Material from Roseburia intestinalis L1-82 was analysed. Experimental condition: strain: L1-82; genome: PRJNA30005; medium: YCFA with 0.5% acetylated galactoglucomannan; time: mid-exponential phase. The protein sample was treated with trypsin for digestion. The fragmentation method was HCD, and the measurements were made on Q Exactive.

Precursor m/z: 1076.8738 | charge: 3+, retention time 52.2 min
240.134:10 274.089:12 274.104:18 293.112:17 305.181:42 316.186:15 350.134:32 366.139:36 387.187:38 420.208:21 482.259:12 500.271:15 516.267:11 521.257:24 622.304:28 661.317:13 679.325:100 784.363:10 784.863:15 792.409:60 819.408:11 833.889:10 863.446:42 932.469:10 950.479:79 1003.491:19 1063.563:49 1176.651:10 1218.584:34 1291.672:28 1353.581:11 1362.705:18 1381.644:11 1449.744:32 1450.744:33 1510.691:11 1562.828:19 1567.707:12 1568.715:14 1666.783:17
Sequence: TITAEKTEESGAYEGVLSADILSALGTTDTGK
Certainty: 99%
Could also be: none
Chemical formula: C137H226N34O55
Theoretical neutral mass: 3227.5933 Da
Fragment assignments: {"y3": 305.181, "y4": 420.208, "y5": 521.257, "y6": 622.304, "y7": 679.325, "y8": 792.409, "y9": 863.446, "y10": 950.479, "y11": 1063.563, "y12": 1176.651, "y13": 1291.672, "y14": 1362.705, "y15": 1449.744, "y16": 1562.828, "b3": 316.186, "b5": 516.267, "b9": 1003.491, "b12": 1218.584, "b13": 1381.644, "b14": 1510.691, "b15": 1567.707, "b15^2": 784.363, "b16": 1666.783, "b16^2": 833.889, "y7-H2O": 661.317, "y10-H2O": 932.469, "internal-ESG": 274.104, "internal-YE": 293.112, "internal-YEG": 350.134, "internal-LSAD": 387.187, "b15^2 iso1": 784.863, "y15 iso1": 1450.744, "b15 iso1": 1568.715}